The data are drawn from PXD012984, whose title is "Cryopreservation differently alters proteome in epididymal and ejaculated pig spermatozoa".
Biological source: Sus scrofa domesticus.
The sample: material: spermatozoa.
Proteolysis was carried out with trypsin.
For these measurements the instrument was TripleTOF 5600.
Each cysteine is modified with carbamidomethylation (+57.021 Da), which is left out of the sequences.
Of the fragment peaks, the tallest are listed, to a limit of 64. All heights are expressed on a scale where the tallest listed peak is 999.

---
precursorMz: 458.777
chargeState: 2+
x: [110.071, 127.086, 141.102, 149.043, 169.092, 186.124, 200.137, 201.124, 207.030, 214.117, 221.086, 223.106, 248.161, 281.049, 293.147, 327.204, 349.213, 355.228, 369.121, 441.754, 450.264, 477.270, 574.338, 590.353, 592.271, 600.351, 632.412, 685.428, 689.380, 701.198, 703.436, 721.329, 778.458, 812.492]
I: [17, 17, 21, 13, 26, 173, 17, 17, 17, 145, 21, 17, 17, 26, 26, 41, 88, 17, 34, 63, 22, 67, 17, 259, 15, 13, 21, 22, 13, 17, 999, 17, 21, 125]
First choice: NVILQTTK
Estimated confidence: 0.99
Not ruled out: none found
Monoisotopic mass: 915.5389 Da
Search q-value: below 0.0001
Neutral mass: 915.539 Da
Peak assignments: 248.161 y2; 349.213 y3; 477.270 y4; 590.353 y5; 703.436 y6; 214.117 b2; 327.204 b3; 685.428 y6-H2O; 186.124 a2; 450.264 precursor-NH3 2+